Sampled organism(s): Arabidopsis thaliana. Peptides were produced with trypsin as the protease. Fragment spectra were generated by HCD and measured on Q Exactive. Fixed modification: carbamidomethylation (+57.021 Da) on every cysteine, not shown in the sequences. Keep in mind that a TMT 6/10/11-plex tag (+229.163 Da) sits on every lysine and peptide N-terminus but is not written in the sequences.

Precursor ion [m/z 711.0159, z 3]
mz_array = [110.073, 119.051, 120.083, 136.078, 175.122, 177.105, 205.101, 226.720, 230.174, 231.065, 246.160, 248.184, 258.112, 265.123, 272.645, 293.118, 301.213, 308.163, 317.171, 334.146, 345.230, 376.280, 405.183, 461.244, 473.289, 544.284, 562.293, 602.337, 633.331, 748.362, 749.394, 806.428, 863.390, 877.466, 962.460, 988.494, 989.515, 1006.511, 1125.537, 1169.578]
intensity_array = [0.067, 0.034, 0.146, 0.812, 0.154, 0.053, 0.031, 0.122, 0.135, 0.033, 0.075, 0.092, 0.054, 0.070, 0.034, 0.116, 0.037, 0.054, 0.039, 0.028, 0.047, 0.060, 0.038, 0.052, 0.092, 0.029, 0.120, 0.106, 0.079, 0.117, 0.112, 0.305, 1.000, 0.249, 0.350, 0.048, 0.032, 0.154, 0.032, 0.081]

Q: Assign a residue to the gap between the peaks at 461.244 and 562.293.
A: The gap comes to 101.049. The residue that fits is threonine (T), residue mass 101.048.

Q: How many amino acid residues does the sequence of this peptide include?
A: 17 residues in total.

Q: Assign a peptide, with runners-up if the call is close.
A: ACTADDVYEAGFEQVAR
Match confidence: 0.99
Other candidates: n/a

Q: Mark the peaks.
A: {"imm. F": 120.083, "imm. Y": 136.078, "y1+": 175.122, "internal GF-CO": 177.105, "internal GF": 205.101, "cleaved tag": 230.174, "internal DD": 231.065, "y2+": 246.160, "internal EQ": 258.112, "internal YE-CO": 265.123, "internal YE": 293.118, "b1+": 301.213, "internal GFE": 334.146, "y3+": 345.230, "internal FEQ": 405.183, "b2+": 461.244, "y4+": 473.289, "b3-H2O+": 544.284, "b3+": 562.293, "y5+": 602.337, "b4+": 633.331, "b5+": 748.362, "y7+": 806.428, "b6+": 863.390, "y8+": 877.466, "b7+": 962.460, "y9-H2O+": 988.494, "y9+": 1006.511, "y10+": 1169.578}